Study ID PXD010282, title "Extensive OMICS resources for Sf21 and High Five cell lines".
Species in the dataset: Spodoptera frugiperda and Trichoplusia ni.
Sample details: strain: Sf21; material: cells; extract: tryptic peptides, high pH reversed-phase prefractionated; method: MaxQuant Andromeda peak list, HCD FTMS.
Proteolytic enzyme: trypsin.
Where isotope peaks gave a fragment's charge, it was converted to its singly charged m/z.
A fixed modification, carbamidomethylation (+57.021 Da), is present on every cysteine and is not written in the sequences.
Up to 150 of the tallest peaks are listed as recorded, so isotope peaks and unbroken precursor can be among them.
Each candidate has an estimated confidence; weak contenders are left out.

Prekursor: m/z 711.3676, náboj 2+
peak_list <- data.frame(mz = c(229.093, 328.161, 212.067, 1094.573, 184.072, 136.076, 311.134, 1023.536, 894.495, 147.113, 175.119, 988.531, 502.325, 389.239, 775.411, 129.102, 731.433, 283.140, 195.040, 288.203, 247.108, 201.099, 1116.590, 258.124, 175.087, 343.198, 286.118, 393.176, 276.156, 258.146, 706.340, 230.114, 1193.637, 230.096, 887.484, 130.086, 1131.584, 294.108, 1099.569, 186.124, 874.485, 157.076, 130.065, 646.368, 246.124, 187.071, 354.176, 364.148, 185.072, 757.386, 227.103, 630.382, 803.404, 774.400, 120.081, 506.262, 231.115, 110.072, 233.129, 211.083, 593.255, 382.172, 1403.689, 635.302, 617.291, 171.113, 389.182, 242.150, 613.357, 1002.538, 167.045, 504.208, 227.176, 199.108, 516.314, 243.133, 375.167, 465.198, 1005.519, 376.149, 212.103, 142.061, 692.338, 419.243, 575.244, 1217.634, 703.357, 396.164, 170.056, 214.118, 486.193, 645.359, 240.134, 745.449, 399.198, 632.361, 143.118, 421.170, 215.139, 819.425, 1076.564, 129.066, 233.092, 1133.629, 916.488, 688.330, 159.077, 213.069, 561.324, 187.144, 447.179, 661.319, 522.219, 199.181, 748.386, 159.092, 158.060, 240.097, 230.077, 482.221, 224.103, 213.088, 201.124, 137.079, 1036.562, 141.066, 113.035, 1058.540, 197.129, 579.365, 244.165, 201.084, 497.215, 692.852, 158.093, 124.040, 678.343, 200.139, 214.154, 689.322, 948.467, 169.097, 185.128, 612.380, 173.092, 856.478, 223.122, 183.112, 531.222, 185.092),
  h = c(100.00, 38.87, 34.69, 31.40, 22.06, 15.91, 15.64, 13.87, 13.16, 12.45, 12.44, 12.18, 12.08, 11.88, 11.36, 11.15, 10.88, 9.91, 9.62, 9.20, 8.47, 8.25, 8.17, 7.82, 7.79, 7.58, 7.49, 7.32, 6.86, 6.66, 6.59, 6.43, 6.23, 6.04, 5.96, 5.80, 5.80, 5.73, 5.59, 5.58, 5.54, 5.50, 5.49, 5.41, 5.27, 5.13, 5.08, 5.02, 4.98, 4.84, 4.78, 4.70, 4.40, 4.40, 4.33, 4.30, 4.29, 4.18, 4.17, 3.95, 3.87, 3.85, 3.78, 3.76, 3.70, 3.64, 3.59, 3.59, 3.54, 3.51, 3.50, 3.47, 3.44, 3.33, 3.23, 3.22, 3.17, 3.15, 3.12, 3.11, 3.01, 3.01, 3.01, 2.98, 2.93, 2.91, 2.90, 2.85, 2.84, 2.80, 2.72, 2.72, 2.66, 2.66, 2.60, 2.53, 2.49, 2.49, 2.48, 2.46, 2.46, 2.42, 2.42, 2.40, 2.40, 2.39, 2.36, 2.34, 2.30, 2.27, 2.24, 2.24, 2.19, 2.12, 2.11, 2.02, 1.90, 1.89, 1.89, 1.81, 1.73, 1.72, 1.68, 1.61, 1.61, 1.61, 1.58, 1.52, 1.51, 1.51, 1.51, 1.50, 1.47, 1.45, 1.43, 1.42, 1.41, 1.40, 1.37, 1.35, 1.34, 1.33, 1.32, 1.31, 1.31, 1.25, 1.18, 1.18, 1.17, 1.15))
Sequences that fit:
- NNVAEYTQLLEK (confident, 99%)
Mods: none
Elemental formula: C62H100N16O22
Calculated monoisotopic mass: 1420.7198 Da
Precursor error: +0.6 ppm
Backbone bonds with an ion: 10 of 11
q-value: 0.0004
Taxon: Spodoptera frugiperda
Assignments:
y1: 147.113
y2: 276.156
y3: 389.239
y4: 502.325
y5: 630.382
y6: 731.433
y7: 894.495
y8: 1023.536
y9: 1094.573
y10: 1193.637
b2: 229.093
b3: 328.161
b4: 399.198
y1-H2O: 129.102
y1-NH3: 130.086
y2-H2O: 258.146
y5-NH3: 613.357
y8-H2O: 1005.519
y9-H2O: 1076.564
b2-H2O: 211.083
b2-NH3: 212.067
b3-NH3: 311.134
b4-NH3: 382.172
a2: 201.099
internal VA-CO: 143.118
internal VA: 171.113
internal NV-CO: 186.124
internal LL-CO: 199.181
internal TQ-H2O: 212.103
internal NV: 214.118
internal QL-CO: 214.154
internal LE-CO: 215.139
internal LL: 227.176
internal TQ: 230.114
internal QL: 242.150
internal LE: 243.133
internal TQL: 343.198
internal AEY: 364.148
internal YTQ-H2O: 375.167
internal YTQ: 393.176
internal AEYT: 465.198
internal YTQL: 506.262
internal EYTQ: 522.219
imm. Y: 136.076
imm. Y isotope: 137.079
b2-NH3 isotope: 213.069
b2 isotope: 230.096